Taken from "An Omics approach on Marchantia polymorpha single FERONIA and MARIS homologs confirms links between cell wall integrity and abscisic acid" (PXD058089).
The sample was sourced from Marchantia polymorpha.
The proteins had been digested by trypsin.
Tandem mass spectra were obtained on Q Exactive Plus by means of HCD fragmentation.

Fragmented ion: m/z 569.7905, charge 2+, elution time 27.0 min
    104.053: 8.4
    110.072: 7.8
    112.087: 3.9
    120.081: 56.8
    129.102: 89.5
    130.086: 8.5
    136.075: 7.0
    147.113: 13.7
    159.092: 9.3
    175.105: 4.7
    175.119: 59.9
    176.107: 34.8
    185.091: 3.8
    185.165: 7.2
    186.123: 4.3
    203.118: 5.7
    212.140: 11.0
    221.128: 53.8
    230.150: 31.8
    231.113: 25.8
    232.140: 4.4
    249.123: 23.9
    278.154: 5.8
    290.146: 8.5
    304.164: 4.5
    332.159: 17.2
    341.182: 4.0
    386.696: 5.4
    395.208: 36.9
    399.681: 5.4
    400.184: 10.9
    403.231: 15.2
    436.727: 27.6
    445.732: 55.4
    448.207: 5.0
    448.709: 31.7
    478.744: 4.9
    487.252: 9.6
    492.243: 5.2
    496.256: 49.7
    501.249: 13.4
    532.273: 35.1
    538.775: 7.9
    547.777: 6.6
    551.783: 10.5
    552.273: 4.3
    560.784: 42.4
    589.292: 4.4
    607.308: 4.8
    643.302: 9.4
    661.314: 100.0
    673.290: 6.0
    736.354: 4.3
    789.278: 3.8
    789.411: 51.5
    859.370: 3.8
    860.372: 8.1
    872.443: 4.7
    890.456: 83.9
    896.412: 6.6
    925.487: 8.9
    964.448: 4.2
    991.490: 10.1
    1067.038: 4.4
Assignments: y1 at 175.119; y2 at 290.146; y3 at 403.231; y4 at 532.273; y5 at 661.314; y6 at 789.411; y6 2+ at 395.208; y7 at 890.456; y7 2+ at 445.732; y8 2+ at 496.256; b2 at 249.123; b5 at 607.308; b6 at 736.354; y5-H2O at 643.302; y6-NH3 2+ at 386.696; y7-H2O at 872.443; y7-H2O 2+ at 436.727; y8-H2O 2+ at 487.252; b2-H2O at 231.113; b3-H2O at 332.159; b5-H2O at 589.292; a2 at 221.128; prec-H2O 2+ at 560.784; internal-TK-H2O at 212.140; internal-TK at 230.150; imm. R-NH3 at 112.087; imm. F at 120.081
Ranking:
#1 FTTKEEIDR (secure, 99%)
Modifications: none
Molecular formula: C49H79N13O18
Precursor error: -0.1 ppm
Intensity explained: 68%
Bond coverage: 8 of 8
Order not fixed by the main ion series: none